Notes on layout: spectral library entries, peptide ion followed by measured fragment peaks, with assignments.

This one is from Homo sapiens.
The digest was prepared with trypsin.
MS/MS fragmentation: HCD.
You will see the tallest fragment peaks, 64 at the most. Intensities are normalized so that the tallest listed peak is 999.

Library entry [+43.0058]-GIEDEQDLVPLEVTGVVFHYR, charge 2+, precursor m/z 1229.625
175.119 50 y1
186.124 37 a2
201.123 23 internal-VT
214.118 108 b2
227.066 29 internal-ED-18
240.098 25
243.134 34 internal-IE
244.093 82 internal-QD
245.077 86 internal-ED
270.145 29
300.155 26
338.182 54 y2
340.186 42 internal-PLE
343.161 155 b3
355.125 70 internal-DEQ-18
356.109 64 internal-EDE-18
357.176 93 internal-QDL
358.160 51 internal-IED
373.135 102 internal-DEQ
374.119 71 internal-EDE
391.233 66
415.182 63
439.255 34 internal-VPLE
441.160 32
458.188 162 b4
470.151 44
471.133 35
475.240 64 y3
484.167 31
487.201 24 internal-IEDE
488.161 155 internal-DEQD
502.176 29 internal-EDEQ
502.265 28
544.224 29
570.202 37
587.230 148 b5
599.193 65
601.244 27
617.204 114
622.309 75 y4
644.325 24
696.392 27
715.287 23 b6
721.377 62 y5
730.288 88
769.298 30
787.309 75
812.302 27 b7-18
813.289 42 b7-17
830.315 127 b7
877.467 64 y7
937.444 25
978.514 92 y8
1077.582 77 y9
1206.625 55 y10
1319.707 28 y11
1398.752 22 y12-18
1399.740 69 y12-17
1416.762 999 y12
1473.674 28
1515.830 122 y13
1602.710 27
1628.915 39 y14
1743.938 28 y15
Posterior probability: 0.90

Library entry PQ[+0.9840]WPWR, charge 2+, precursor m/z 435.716
110.071 70
115.087 76
116.071 26
120.081 241
129.102 46
130.065 36
132.081 31
136.076 285
147.113 30
157.133 135
158.092 55 y1-17
159.092 216 immonium W
175.119 437 y1
185.129 40
198.124 26
199.108 456 a2
207.113 31
211.144 48
217.134 27
226.119 92
227.102 417 b2
233.092 25
233.165 45
250.119 68
255.145 67
256.144 65 internal-WP-28
272.171 80
284.140 90 internal-WP
287.150 26
300.157 55
301.165 30
344.171 71 y2-17
361.197 44 y2
386.214 26
413.182 36 b3
426.712 24 precursor-18^2
440.243 23 y3-18
441.224 175 y3-17
444.292 47
456.318 70
458.251 686 y3
522.265 68
533.283 133
547.297 23
573.339 56
610.278 27
625.333 63
625.835 76
626.323 40 y4-18
627.303 88 y4-17
635.352 64
644.330 999 y4
646.366 54
674.868 74
675.365 74
680.356 33
684.427 42
686.422 77
722.381 70
743.438 23
755.360 93
772.388 58
773.373 483 y5
809.434 38
Posterior probability: 0.99

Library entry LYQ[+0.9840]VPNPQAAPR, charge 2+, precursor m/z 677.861
136.076 91 immonium Y
183.113 27
201.124 22 internal-Q[+0.9840]V-28
212.103 35 internal-PN
229.118 17 internal-Q[+0.9840]V
249.160 281 a2
272.172 28 y2
277.155 279 b2
293.113 47 internal-YQ[+0.9840]
320.182 13 y6^2
343.209 26 y3
350.983 55
378.203 15 a3
392.183 41 internal-YQ[+0.9840]V
405.215 10
406.197 348 b3
414.245 18 y4
425.730 79 y8^2
475.265 31 y9^2
477.270 32 a4
505.267 43 b4
579.288 13 internal-PNPQAA
639.358 110 y6
753.401 28 y7
833.426 12 y8-17
850.454 999 y8
949.523 88 y9
1078.565 134 y10
Posterior probability: 0.99

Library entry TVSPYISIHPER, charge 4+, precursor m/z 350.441
110.072 232 immonium H
116.072 26
119.050 65
120.082 77
128.109 26
129.103 72
136.077 999 immonium Y
155.119 31
157.098 54 internal-SP-28
169.098 17
173.130 376 a2
173.145 16
175.120 158 y1
179.111 89
183.114 29 b2-18
185.094 128 internal-SP
185.165 26
197.094 16
201.126 146 b2
233.130 103 internal-PY-28
237.126 33
249.161 31
251.153 35 internal-IH
260.643 52
261.123 17 internal-PY
268.131 16
268.203 30
269.642 319 y4^2
284.011 45
288.157 130 b3
294.147 41
304.164 38 y2
312.157 100
320.172 85 internal-SIH-18
338.184 71 internal-SIH
348.168 74
355.201 67
356.199 29
360.695 197 y6-18^2
365.200 37
365.533 41
367.201 64 b4-18
369.701 201 y6^2
374.693 304
383.207 16 y3-18
384.193 35 y3-17
385.211 86 b4
401.217 710 y3
405.212 30
417.238 294 y7-18^2
426.243 26 y7^2
433.257 31
439.232 42
461.239 33
498.771 71 y8-18^2
507.777 34 y8^2
533.818 37
534.319 94
538.277 253 y4
552.279 19
651.362 31 y5
720.387 28 y6-18
738.394 145 y6
748.376 111
Posterior probability: 0.99

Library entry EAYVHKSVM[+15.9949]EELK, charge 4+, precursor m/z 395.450
110.061 30
110.072 186 immonium H
111.398 64
119.050 36
129.067 30
129.103 478 y1-18
130.087 213 y1-17
136.076 999 immonium Y
147.113 296 y1
155.082 558
156.077 53
159.113 53
166.061 31
175.119 55
183.077 165 b2-18
187.145 49
207.113 192 internal-AY-28
220.107 40
235.108 60 internal-AY
235.145 457 internal-YV-28
237.135 123 internal-VH
248.151 42
249.990 30
260.198 291 y2
263.139 55 internal-YV
266.162 60 internal-HK
268.153 144
308.162 30
317.688 132
346.140 37 b3-18
351.526 34
371.230 185 y3-18
384.889 35
398.240 53
399.217 192
405.887 66 y10^3
434.741 62
439.240 52
445.594 170
447.234 38
458.253 51
472.739 37
482.262 34
490.259 226 y8^2
500.275 75 y4-18
518.283 149 y4
526.793 234 y9-64^2
527.294 245 y9-64^2 13C
535.303 218
540.782 37
541.283 43
544.280 52
545.771 40
549.783 127 y9-18^2
558.795 267 y9^2
576.826 42
582.929 37
599.314 39 y10-18^2
675.310 130
734.795 43
769.402 40
851.413 60 y7
906.197 43
1079.496 39
Posterior probability: 0.90